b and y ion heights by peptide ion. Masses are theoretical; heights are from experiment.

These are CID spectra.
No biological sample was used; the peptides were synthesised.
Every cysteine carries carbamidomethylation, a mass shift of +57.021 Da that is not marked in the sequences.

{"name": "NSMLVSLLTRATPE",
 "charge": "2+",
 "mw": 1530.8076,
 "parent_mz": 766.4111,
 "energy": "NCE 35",
 "mzs": [245.113,346.161,417.198,545.275,558.316,573.299,593.834,600.353,644.358,674.347,692.884,709.390,745.391,787.431,858.475,900.515,959.523,987.547,1115.624,1186.661,1287.709],
 "intensities": [28,3,2,2,2,3,3,2,18,3,16,1,16,2,2,1,2,2,6,9,100],
 "ion": ["y2","y3","y4","b5","b10 2+","y5","b11 2+","y11 2+","b12 2+","y6","b13 2+","y13 2+","b7","y7","b8","y8","b9","y9","b10","b11","b12"]}

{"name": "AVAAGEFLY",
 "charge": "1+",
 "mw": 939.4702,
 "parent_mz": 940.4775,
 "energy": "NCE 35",
 "mzs": [499.251,571.276,628.298,646.320,699.335,759.404,770.372],
 "intensities": [6,4,9,28,11,100,12],
 "ion": ["b6","y4","y5","b7","y6","b8","y7"]}

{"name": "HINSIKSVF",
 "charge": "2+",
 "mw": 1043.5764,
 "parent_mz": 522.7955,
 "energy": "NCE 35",
 "mzs": [166.086,251.150,265.155,297.186,347.206,352.187,365.193,390.722,440.256,452.225,480.282,565.309,593.366,680.398,693.404,780.436,794.441,879.505,907.525],
 "intensities": [10,52,8,5,16,3,6,21,100,8,14,55,5,9,39,6,89,8,17],
 "ion": ["y1","b2","y2","y5 2+","b6 2+","y3","b3","b7 2+","b8 2+","b4","y4","b5","y5","y6","b6","b7","y7","b8","y8"]}

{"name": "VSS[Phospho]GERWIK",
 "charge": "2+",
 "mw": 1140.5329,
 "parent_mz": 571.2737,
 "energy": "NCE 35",
 "mzs": [187.108,260.197,301.692,348.639,354.106,366.214,394.724,411.128,441.679,446.276,478.223,498.221,521.740,540.170,602.377,696.271,731.420,788.441,882.351,955.440,995.435,1042.472],
 "intensities": [8,11,3,2,14,2,51,3,7,23,100,62,8,25,52,19,6,95,14,7,53,2],
 "ion": ["b2","y2","y4 2+","b6 2+","b3","y5 2+","y6 2+","b4","b7 2+","y3","y7 2+","b8 2+","y8 2+","b5","y4","b6","y5","y6","b7","y7","b8","y8"]}

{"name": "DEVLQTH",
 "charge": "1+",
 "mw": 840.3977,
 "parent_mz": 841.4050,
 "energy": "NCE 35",
 "mzs": [245.077,257.124,344.145,385.183,457.229,498.267,585.288,597.336,686.336,726.378],
 "intensities": [17,26,69,27,50,65,18,72,100,57],
 "ion": ["b2","y2","b3","y3","b4","y4","b5","y5","b6","y6"]}

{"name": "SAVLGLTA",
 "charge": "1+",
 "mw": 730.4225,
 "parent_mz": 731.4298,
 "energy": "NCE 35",
 "mzs": [258.145,371.229,428.250,474.292,541.334,573.361,642.382,644.398],
 "intensities": [2,5,16,23,100,8,84,2],
 "ion": ["b3","b4","b5","y5","b6","y6","b7","y7"]}

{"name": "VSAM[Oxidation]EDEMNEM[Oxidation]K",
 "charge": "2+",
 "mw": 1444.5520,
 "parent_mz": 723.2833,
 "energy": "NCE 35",
 "mzs": [258.145,294.148,405.180,423.191,456.676,521.197,534.223,537.234,594.714,630.233,649.250,668.274,673.749,778.292,797.317,909.333,912.344,1023.376,1041.386,1152.418,1188.422,1259.459,1299.454,1346.491],
 "intensities": [2,12,20,10,2,4,11,43,36,100,19,33,36,8,30,19,43,16,47,15,22,12,12,6],
 "ion": ["b3","y2","b4","y3","y7 2+","y8 2+","b5","y4","y9 2+","y10 2+","b6","y5","y11 2+","b7","y6","b8","y7","b9","y8","b10","y9","y10","b11","y11"]}

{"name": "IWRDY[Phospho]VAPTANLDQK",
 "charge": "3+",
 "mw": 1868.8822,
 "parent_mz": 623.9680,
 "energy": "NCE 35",
 "mzs": [275.171,286.153,300.171,344.685,390.198,395.209,407.668,443.735,456.272,457.202,479.254,492.721,503.282,528.788,541.247,571.299,591.771,617.325,650.303,684.311,688.362,740.853,789.410,798.366,814.328,862.396,878.906,886.463,913.397,957.500,984.434,1056.568],
 "intensities": [7,1,1,1,4,2,2,100,2,6,27,25,4,8,7,5,15,10,1,5,7,3,15,6,7,7,1,37,16,2,57,2],
 "ion": ["y2","b4 2+","b2","y6 2+","y3","y7 2+","b5 2+","y8 2+","b3","b6 2+","y9 2+","b7 2+","y4","y10 2+","b8 2+","b4","b9 2+","y5","y11 2+","b11 2+","y6","b12 2+","y7","b13 2+","b5","b14 2+","y14 2+","y8","b6","y9","b7","y10"]}

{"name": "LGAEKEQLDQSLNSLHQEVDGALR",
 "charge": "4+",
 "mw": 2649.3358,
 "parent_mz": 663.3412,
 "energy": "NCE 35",
 "mzs": [242.150,288.203,315.682,371.193,378.698,416.262,435.240,444.233,484.592,492.753,499.287,512.762,531.289,556.783,569.304,588.636,594.631,600.299,612.820,628.330,630.357,631.322,632.325,656.841,669.842,675.012,707.359,713.862,718.026,726.384,745.701,756.389,757.378,759.400,760.724,764.708,769.900,803.738,813.920,826.082,827.417,833.929,846.424,869.473,882.450,887.458,891.442,946.479,947.984,984.500,1011.000,1012.014,1024.517,1060.535,1112.558,1182.077],
 "intensities": [2,2,1,6,2,15,6,2,2,31,5,16,20,21,14,13,11,15,17,6,11,9,10,1,10,8,10,5,8,62,4,15,12,8,16,3,100,22,2,9,48,50,100,13,4,9,37,2,1,11,12,6,4,2,1,1],
 "ion": ["b3","y2","y6 2+","b4","b7 2+","y4","b8 2+","y8 2+","y13 3+","b9 2+","b5","y9 2+","y5","b10 2+","y10 2+","b16 3+","y16 3+","b11 2+","y11 2+","b6","y6","b17 3+","y17 3+","b12 2+","y12 2+","y18 3+","b19 3+","b13 2+","y19 3+","y13 2+","b20 3+","b7","b14 2+","y7","y20 3+","b21 3+","y14 2+","y21 3+","b15 2+","b23 3+","y22 3+","y15 2+","y23 3+","b8","b16 2+","y8","y16 2+","b17 2+","y17 2+","b9","b18 2+","y18 2+","y9","b19 2+","b10","b22 2+"]}